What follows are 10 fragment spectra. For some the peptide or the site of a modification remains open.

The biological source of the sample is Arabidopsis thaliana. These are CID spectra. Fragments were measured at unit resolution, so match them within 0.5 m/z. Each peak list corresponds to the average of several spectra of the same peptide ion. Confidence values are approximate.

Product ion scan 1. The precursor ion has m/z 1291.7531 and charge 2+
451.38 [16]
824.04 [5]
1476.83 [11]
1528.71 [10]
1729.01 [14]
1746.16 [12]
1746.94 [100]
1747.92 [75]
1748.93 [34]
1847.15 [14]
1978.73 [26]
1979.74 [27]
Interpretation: [iTRAQ8plex]-VK[iTRAQ8plex]PSSPAELESLMGPK[iTRAQ8plex] (prob. 90%)
Calculated mass: 2581.4917 Da
What each peak is: y14 1746.94, y14 13C 1747.92, y1 451.38, b12 1847.15, y14-H2O 1729.01, b10^2+ 824.04

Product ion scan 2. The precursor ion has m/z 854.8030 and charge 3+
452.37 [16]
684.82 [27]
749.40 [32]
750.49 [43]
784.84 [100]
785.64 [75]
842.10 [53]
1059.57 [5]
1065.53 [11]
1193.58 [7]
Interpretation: [iTRAQ8plex]-PGPVIEEVNEEALMDAIK[iTRAQ8plex] (prob. 60%)
What each peak is: b12^2+ 784.84, y4 750.49, b11^2+ 749.40, b10^2+ 684.82, y7 1065.53

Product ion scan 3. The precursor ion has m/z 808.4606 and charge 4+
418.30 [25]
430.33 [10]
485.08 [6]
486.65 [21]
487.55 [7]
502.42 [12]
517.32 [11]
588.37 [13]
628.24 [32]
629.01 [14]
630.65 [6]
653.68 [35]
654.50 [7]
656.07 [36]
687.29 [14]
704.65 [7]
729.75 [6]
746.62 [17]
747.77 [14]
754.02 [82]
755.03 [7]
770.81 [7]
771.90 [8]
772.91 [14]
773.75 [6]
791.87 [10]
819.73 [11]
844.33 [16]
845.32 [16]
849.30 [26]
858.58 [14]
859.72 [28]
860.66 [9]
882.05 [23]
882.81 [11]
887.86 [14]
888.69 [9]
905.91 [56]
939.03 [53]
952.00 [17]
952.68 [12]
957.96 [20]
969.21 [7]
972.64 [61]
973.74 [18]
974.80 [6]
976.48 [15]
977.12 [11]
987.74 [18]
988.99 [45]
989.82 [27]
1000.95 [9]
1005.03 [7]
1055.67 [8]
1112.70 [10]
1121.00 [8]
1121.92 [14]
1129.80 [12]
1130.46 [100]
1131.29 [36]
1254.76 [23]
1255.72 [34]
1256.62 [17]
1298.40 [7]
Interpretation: [iTRAQ8plex]-TLGGILLPSTAQSK[iTRAQ8plex]PQ[Deamidated]GGEVVAVGEGR (prob. 50%); alternatively [iTRAQ8plex]-TLGGILLPSTAQ[Deamidated]SK[iTRAQ8plex]PQGGEVVAVGEGR (prob. 50%)
The site of the modification is ambiguous.
What each peak is, assuming the first: b17^2+ or y20^2+ 1130.46, y20^3+ 754.02, y10 972.64, b14^2+ 988.99, y13 1255.72, y13^2+ 628.24, b6 859.72, y4 418.30, y10 13C 973.74, y17^2+ 987.74, b5 746.62, y16^2+ 952.00, y13 13C 1256.62, y6 588.37, y5 517.32, y21^3+ 791.87, b6 13C 860.66

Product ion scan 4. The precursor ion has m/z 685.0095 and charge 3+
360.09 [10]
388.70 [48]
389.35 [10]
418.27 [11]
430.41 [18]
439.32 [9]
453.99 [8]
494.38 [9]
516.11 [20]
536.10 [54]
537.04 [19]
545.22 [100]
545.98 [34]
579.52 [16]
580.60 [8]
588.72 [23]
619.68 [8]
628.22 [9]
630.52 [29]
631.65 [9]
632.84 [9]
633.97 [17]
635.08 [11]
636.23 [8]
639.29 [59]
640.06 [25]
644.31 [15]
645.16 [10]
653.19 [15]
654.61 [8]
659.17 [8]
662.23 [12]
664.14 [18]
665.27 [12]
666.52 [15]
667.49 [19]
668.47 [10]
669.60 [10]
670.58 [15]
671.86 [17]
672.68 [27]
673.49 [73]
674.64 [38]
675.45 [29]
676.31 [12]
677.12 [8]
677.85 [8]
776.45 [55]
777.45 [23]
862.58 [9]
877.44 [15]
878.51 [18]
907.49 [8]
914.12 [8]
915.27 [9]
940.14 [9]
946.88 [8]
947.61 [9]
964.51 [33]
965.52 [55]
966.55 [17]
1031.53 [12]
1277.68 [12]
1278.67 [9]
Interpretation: [iTRAQ8plex]-LN[Deamidated]TDESPNTPGQYGVR (prob. 55%); alternatively [iTRAQ8plex]-LNTDESPN[Deamidated]TPGQYGVR (prob. 45%)
The site of the modification is ambiguous.
What each peak is, assuming the first: y10^2+ 545.22, b9^2+ 639.29, y7 776.45, b6 965.52, y7^2+ 388.70, b9-H2O^2+ 630.52, y7 13C 777.45, y11^2+ or b8^2+ 588.72, b5 878.51, b6 13C 966.55, y8 877.44, y12^2+ 653.19, b9 1277.68, b1 418.27, b15^2+ 940.14, b9 13C 1278.67, y4 494.38, y8^2+ 439.32

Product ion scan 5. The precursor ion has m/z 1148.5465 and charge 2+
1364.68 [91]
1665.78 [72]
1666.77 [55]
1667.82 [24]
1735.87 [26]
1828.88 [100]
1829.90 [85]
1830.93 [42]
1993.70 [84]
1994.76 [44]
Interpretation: [iTRAQ8plex]-YYGGNEFIDEIENLC[Carbamidomethyl]R (prob. 60%)
What each peak is: y15 1828.88, y15 13C 1829.90, y14 1665.78, y14 13C 1666.77

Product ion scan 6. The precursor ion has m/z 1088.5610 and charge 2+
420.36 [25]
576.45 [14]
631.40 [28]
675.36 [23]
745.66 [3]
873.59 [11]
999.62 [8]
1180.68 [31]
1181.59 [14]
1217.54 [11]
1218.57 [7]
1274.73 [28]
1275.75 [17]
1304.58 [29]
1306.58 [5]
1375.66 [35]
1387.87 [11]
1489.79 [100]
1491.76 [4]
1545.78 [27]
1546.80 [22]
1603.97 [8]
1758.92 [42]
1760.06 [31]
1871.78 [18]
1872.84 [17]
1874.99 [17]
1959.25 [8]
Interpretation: [iTRAQ8plex]-GVAVAVASAEDIDAANNER (prob. 90%)
Calculated mass: 2175.1074 Da
What each peak is: b16 1758.92, y13 1375.66, b16 13C 1760.06, y12 1304.58, b4 631.40, b11 1274.73, y15 1545.78, y15 13C 1546.80, b11 13C 1275.75, b12 1387.87, y11 1217.54, y9-H2O 999.62, y11 13C 1218.57

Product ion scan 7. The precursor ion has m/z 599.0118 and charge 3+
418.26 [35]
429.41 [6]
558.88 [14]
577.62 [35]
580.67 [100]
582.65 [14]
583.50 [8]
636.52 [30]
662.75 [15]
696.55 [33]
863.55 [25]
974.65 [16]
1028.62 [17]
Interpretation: [iTRAQ8plex]-IAFTGSFATGSK[iTRAQ8plex] (prob. 90%)
Calculated mass: 1794.0137 Da
What each peak is: y9^2+ 580.67, b1 418.26, y4 696.55, b3 636.52, b6-H2O 863.55, b7 1028.62

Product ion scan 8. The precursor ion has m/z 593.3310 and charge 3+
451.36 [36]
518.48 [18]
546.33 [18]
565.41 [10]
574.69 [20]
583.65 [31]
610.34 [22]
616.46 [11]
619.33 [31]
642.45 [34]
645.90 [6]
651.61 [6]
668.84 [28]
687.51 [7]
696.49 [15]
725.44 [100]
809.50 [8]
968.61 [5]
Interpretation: [iTRAQ8plex]-LEASGC[Carbamidomethyl]TLTVLPGR (prob. 60%)
What each peak is: b11^2+ 725.44, y6 642.45, b9^2+ 619.33, b10^2+ 668.84, b9-H2O^2+ 610.34, y12^2+ 616.46, b4-H2O 687.51

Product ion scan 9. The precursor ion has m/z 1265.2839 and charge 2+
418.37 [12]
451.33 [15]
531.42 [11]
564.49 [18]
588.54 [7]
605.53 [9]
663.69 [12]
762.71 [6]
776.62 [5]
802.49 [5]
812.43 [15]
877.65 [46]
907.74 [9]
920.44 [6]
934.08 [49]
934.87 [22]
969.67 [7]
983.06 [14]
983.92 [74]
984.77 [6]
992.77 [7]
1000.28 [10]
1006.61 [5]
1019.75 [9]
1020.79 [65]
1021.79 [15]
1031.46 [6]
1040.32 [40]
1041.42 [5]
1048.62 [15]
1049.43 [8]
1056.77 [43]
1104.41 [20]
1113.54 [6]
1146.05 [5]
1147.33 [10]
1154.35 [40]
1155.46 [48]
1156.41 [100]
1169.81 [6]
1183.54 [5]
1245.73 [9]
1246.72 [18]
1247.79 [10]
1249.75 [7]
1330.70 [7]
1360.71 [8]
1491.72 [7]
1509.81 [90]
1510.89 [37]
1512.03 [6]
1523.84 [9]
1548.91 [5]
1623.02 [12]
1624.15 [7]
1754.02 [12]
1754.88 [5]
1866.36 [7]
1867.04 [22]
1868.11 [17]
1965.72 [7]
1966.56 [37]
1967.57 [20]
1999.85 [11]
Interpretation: [iTRAQ8plex]-IIGK[iTRAQ8plex]PENYVMIVLK[iTRAQ8plex] (prob. 99%)
Calculated mass: 2528.5532 Da
What each peak is: y10 1509.81, b12^2+ 983.92, b4 1020.79, b11^2+ 934.08, b10^2+ 877.65, y13^2+ 1056.77, b13^2+ 1040.32, y10 13C 1510.89, b11 1867.04, y2 564.49, b6 1246.72, b11 13C 1868.11, y1 451.33, b4 13C 1021.79, b1 418.37, b9 1623.02, y3 663.69, b10 1754.02, b2 531.42, b6 13C 1247.79, y12^2+ 1000.28, b8 1523.84, y5 907.74, b7 1360.71, a4 992.77, b3 588.54, b9 13C 1624.15, y10-H2O 1491.72, y7 1169.81, b8^2+ 762.71, y4 776.62, b10 13C 1754.88, y6 1006.61

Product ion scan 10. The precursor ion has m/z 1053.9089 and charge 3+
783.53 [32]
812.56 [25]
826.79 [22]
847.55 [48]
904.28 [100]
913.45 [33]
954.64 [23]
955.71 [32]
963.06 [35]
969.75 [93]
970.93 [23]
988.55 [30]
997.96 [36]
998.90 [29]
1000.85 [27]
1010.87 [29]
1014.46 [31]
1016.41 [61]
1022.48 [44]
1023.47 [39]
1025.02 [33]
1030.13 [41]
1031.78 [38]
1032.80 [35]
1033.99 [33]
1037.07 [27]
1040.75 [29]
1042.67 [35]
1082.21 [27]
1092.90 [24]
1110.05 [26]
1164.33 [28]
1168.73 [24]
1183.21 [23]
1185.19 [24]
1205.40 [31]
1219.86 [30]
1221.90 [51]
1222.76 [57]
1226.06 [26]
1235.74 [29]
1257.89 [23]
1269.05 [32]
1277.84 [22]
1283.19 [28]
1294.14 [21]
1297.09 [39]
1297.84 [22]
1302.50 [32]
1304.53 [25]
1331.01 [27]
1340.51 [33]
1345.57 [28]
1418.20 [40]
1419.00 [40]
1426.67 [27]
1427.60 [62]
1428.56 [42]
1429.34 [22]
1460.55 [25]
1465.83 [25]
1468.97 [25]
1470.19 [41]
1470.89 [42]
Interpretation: [iTRAQ8plex]-LVAYHEAGHALVGALMPEYDPVAK[iTRAQ8plex] (prob. 90%)
Calculated mass: 3158.7048 Da
What each peak is: y14^2+ or b15^2+ 904.28, b16^2+ 969.75, y8 1222.76, b20^2+ 1221.90, y13^2+ or b14^2+ 847.55, b12^2+ 783.53, y20^2+ 1205.40, b19^2+ 1164.33, y21-H2O^2+ 1277.84